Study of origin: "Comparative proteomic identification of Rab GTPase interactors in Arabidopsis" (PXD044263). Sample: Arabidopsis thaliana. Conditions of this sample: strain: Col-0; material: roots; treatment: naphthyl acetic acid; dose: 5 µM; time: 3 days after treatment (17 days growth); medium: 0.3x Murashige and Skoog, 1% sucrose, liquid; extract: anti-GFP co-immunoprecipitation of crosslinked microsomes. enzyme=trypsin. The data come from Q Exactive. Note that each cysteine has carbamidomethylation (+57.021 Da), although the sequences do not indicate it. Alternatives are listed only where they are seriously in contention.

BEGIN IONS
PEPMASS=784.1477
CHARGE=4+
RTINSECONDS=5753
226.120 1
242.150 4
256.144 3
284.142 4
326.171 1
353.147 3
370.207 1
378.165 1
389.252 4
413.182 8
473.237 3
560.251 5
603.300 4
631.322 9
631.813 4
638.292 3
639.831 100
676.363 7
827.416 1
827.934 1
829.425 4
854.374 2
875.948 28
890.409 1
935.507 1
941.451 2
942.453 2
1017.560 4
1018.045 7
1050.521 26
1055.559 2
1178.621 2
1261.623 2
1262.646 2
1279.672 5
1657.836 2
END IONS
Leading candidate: ESPGAPWEFVGLLPLFDPPRHDSAETIR, probability 0.90
Theoretical neutral mass: 3132.5669 Da | Error: -1.7 ppm | Cleavages seen: 6 of 27
Fragment annotation:
| m/z | ion |
|---|---|
| 226.120 | int(PGA) |
| 256.144 | int(PW-CO) |
| 284.142 | int(PW) |
| 353.147 | b4-H2O |
| 389.252 | y3 |
| 413.182 | int(PWE) |
| 473.237 | int(PLFD) |
| 560.251 | int(PWEF) |
| 603.300 | int(PPRHD) |
| 631.322 | y11-NH3 2+ |
| 638.292 | int(PGAPWE) |
| 639.831 | y11 2+ |
| 676.363 | y6 |
| 827.416 | y14 2+ |
| 854.374 | b8 |
| 875.948 | y15 2+ |
| 1261.623 | y11-NH3 |